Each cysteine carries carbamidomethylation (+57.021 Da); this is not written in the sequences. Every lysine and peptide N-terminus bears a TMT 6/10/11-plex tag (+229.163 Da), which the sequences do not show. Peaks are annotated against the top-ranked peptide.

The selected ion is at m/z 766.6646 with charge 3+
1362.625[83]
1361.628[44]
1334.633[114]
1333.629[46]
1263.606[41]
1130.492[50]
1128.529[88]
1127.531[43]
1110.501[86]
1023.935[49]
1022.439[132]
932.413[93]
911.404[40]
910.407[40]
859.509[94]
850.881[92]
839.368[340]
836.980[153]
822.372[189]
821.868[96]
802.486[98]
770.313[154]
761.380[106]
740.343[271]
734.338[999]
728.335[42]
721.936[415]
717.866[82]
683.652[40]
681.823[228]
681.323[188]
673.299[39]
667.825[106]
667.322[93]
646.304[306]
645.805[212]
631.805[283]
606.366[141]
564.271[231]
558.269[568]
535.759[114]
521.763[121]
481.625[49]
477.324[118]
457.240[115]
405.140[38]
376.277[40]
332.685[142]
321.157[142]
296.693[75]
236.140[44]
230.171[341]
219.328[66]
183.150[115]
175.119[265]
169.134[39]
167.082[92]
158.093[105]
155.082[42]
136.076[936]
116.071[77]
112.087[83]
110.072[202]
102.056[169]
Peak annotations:
ion	m/z
y1 +R	175.119
y4 +GYY	558.269
y5 +D	673.299
b3++ +YRD	332.685
b6++ +NYE	535.759
b7 +G	1127.531
b7++	564.271
b8++ +Y	645.805
b9 +A	1361.628
b9++	681.323
y1-NH3	158.093
y2-NH3	321.157
y7-H3PO4	839.368
y8-H3PO4	910.407
y10-H3PO4	1130.492
b4-NH3	761.380
b7-NH3	1110.501
b12-H3PO4++	821.868
imm E	102.056
imm R-NH3	112.087
imm Y	136.076
whole tag	230.171
b8++ M+1	646.304
b9++ M+1	681.823
b12-H3PO4++ M+1	822.372
y8-H3PO4 M+1	911.404
Assignment: YRDNYEGYAPS[+79.9663]DGYYR
Confidence: firm, 99%
Monoisotopic mass: 2296.9629 Da
Precursor mass error: +3.9 ppm
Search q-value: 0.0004
Source protein: Synaptic vesicle glycoprotein 2B (Sv2b, Q8BG39)
Residues: 6-21
Observed mass: 2296.972 Da

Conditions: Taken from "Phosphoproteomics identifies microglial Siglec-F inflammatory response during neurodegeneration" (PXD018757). Derived from Mus musculus. Sample conditions: method: TMT labelled, phosphopeptide enrichment, LC-MS/MS. Proteins were proteolysed with trypsin. Fragmented by HCD.